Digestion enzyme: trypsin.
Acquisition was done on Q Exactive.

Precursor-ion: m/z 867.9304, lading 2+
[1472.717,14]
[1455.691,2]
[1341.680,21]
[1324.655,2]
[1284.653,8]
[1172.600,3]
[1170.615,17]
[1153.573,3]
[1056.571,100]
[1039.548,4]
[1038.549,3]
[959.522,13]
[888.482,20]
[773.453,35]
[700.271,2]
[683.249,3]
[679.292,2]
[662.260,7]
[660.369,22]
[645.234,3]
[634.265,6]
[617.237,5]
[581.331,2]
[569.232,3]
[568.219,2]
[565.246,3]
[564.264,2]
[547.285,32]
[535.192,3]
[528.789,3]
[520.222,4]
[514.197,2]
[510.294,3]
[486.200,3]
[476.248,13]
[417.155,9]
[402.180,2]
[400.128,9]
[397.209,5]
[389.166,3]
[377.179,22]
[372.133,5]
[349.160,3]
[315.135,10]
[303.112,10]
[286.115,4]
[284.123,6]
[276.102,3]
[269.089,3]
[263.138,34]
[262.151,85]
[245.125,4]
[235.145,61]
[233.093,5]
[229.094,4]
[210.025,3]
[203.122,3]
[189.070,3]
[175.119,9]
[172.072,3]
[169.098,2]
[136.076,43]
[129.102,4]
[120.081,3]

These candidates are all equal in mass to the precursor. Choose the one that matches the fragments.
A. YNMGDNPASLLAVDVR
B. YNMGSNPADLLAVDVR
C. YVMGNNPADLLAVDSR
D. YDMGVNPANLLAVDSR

C, peptide YVMGNNPADLLAVDSR. Count the b and y ions that match: 1 for A, 1 for B, 18 for C and 7 for D.

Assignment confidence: high, 99%
Peak identities: imm Y = 136.076 | int. PA = 169.098 | int. GN = 172.072 | y1 = 175.119 | int. MG = 189.070 | int. NN = 229.094 | a2 = 235.145 | y2 = 262.151 | b2 = 263.138 | int. PAD = 284.123 | int. GNN = 286.115 | int. MGN = 303.112 | y3 = 377.179 | int. PADL = 397.209 | int. VMGN = 402.180 | int. MGNN = 417.155 | y4 = 476.248 | int. PADLL = 510.294 | y10 2+ = 528.789 | y5 = 547.285 | b5 = 565.246 | int. PADLLA = 581.331 | y6 = 660.369 | b6-NH3 = 662.260 | b6 = 679.292 | y7 = 773.453 | y8 = 888.482 | y9 = 959.522 | y10-NH3 = 1039.548 | y10 = 1056.571 | y11 = 1170.615 | y12 = 1284.653 | y13-NH3 = 1324.655 | y13 = 1341.680 | b14-H2O = 1455.691 | y14 = 1472.717